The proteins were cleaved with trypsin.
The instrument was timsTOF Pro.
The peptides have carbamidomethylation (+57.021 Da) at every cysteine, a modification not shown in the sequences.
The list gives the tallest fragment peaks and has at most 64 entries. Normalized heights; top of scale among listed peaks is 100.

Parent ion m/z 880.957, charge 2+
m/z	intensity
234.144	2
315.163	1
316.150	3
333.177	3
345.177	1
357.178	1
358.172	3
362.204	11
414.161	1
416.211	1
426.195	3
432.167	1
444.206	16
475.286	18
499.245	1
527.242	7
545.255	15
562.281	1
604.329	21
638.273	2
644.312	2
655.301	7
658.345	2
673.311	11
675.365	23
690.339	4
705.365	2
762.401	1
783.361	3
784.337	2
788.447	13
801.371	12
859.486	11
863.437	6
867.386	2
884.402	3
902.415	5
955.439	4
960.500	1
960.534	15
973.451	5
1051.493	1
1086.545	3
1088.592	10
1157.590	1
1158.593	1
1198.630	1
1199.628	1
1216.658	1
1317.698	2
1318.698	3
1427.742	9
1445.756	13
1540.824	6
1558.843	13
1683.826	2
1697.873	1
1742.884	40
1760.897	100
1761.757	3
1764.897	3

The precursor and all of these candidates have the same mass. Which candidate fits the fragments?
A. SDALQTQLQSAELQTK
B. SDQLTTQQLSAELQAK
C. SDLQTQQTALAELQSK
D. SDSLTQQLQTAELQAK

Final answer: C, SDLQTQQTALAELQSK. For the b and y ions, the match counts are 1 for A, 7 for B, 22 for C and 1 for D.

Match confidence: 0.99
Explained peaks:
234.14 y2
316.15 b3
345.18 y3-17
357.18 DLQ internal
358.17 QTQ internal
362.20 y3
416.21 a4
426.20 b4-18
444.21 b4
475.29 y4
527.24 b5-18
545.26 b5
604.33 y5
655.30 b6-18
658.35 y6-17
673.31 b6
675.37 y6
783.36 b7-18
784.34 b7-17
788.45 y7
801.37 b7
859.49 y8
884.40 b8-18
902.42 b8
955.44 b9-18
960.53 y9
973.45 b9
1086.55 b10
1088.59 y10
1157.59 b11
1158.59 b11 M+1
1198.63 y11-18
1199.63 y11-17
1216.66 y11
1317.70 y12
1318.70 y12 M+1
1427.74 y13-18
1445.76 y13
1540.82 y14-18
1558.84 y14
1760.90 precursor